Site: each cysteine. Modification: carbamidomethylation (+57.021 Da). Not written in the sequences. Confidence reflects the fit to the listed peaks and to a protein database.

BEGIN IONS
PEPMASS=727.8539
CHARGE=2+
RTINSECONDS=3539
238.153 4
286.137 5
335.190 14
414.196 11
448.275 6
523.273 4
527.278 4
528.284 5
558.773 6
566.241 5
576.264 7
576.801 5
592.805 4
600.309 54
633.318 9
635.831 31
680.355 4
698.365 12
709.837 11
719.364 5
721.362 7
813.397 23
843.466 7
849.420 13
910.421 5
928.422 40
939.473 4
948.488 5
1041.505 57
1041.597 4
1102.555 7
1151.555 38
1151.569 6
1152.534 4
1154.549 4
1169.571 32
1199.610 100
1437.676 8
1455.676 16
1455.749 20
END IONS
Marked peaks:
335.190,y(3) +STK
448.275,y(4) +I
698.365,y(6) +SY
813.397,y(7) +D
928.422,y(8) +D
1041.505,y(9) +L
1169.571,y(10) +Q
286.137,b(3) +DGL
414.196,b(4) +Q
527.278,b(5) +L
680.355,y(6)-H2O
910.421,y(8)-H2O
1151.555,y(10)-H2O
1152.534,y(10)-NH3
633.318,y(11)-NH3++
Suggested sequence: DGLQLDDSYISTK (confidence 99%)
Modifications: none
Theoretical neutral mass: 1453.6937 Da
Error: -0.3 ppm
Intensity explained: 44%
Backbone bonds with an ion: 7 of 12
Order not fixed by the main ion series: D1-L3, S8-Y9, S11-K13

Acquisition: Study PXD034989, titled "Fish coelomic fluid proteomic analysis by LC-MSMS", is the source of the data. Enzymatic digestion was performed using trypsin. Instrument | timsTOF Pro.